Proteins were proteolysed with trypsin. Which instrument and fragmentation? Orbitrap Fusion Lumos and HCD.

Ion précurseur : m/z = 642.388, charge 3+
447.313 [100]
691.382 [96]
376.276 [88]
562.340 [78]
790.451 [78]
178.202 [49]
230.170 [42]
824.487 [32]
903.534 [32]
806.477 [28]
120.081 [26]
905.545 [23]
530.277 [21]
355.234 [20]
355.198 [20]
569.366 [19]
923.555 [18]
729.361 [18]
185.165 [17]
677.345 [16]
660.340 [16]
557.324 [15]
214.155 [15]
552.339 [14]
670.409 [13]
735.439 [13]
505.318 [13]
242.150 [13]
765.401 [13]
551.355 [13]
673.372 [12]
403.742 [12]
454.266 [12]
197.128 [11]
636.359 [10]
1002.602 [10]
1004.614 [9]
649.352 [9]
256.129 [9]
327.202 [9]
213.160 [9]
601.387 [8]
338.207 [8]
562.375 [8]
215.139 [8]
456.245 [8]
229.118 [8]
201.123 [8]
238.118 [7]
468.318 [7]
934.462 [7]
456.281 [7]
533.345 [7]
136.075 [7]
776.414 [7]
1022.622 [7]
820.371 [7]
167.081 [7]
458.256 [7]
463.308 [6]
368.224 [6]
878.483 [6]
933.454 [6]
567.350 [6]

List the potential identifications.
QLLLTPSAVVIVEDAK(tmt)
ID confidence: 0.99

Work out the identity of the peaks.
447.313 -> y2, 691.382 -> y4, 376.276 -> y1, 562.340 -> y3, 790.451 -> y5, 230.170 -> whole tag, 824.487 -> b8, 903.534 -> y6, 806.477 -> b8-H2O, 905.545 -> b9-H2O, 355.234 -> b3, 355.198 -> int(PSAV), 569.366 -> b5, 923.555 -> b9, 185.165 -> int(VI-CO), 214.155 -> a2, 552.339 -> b5-NH3, 735.439 -> b7-H2O, 242.150 -> b2, 551.355 -> b5-H2O, 673.372 -> y4-H2O, 454.266 -> int(PSAVV), 197.128 -> int(LT-H2O), 1002.602 -> y7, 1004.614 -> b10-H2O, 256.129 -> int(PSA), 213.160 -> int(VI), 338.207 -> b3-NH3, 215.139 -> int(LT), 229.118 -> int(VE), 201.123 -> int(VE-CO), 238.118 -> int(PSA-H2O), 468.318 -> b4, 1022.622 -> b10, 567.350 -> int(PSAVVI)

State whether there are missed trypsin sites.
Zero.

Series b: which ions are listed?
b2, b3, b4, b5, b8, b9 and b10.

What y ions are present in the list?
y1, y2, y3, y4, y5, y6 and y7.

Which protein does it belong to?
Unconventional myosin-Ic (Myo1c, Q9WTI7), residues 939 to 954.